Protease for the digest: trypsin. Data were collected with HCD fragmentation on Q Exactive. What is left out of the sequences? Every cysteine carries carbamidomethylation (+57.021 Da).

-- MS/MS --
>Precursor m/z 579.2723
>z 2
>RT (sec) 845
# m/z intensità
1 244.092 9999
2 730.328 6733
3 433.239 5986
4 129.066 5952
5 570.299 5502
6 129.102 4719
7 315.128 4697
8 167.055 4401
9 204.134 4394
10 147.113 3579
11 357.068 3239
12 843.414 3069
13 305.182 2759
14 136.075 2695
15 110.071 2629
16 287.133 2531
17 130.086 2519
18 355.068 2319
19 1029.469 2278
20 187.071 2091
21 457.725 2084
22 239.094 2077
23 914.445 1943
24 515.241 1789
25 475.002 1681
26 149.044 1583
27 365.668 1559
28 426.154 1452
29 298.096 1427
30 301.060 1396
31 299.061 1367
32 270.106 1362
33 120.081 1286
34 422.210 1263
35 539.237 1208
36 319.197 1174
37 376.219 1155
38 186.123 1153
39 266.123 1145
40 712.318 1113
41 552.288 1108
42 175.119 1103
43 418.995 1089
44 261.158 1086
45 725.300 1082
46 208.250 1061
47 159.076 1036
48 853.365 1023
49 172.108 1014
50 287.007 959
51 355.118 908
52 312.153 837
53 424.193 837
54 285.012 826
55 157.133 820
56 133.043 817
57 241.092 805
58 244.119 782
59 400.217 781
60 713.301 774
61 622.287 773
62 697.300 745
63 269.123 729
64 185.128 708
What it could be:
* GADALCHGATGK (prob. 0.99)
Modified residues: only the fixed ones | Elemental formula: C46H76N16O17S | Intensity explained: 71% | Cleavages seen: 10 of 11 | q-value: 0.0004 | Neutral mass: 1156.530 Da | Order not fixed by the main ion series: G1-A2
Interpreted peaks:
y(1) 147.11
y(2) 204.13
y(3) 305.18
y(4) 376.22
y(5) 433.24
y(6) 570.30
y(7) 730.33
y(7)++ 365.67
y(8) 843.41
y(8)++ 422.21
y(9) 914.45
y(9)++ 457.73
y(10) 1029.47
y(10)++ 515.24
b(2) 129.07
b(3) 244.09
b(4) 315.13
b(7) 725.30
b(9) 853.37
y(1)-H2O 129.10
y(1)-NH3 130.09
y(2)-H2O 186.12
y(6)-H2O 552.29
y(7)-H2O 712.32
y(7)-NH3 713.30
a(4) 287.13
AL-CO internal 157.13
TG internal 159.08
AL internal 185.13
AD internal 187.07
HGA internal 266.12
CH internal 298.10
CHG internal 355.12
CHGA internal 426.15
imm(H) 110.07
imm(C(cam)) 133.04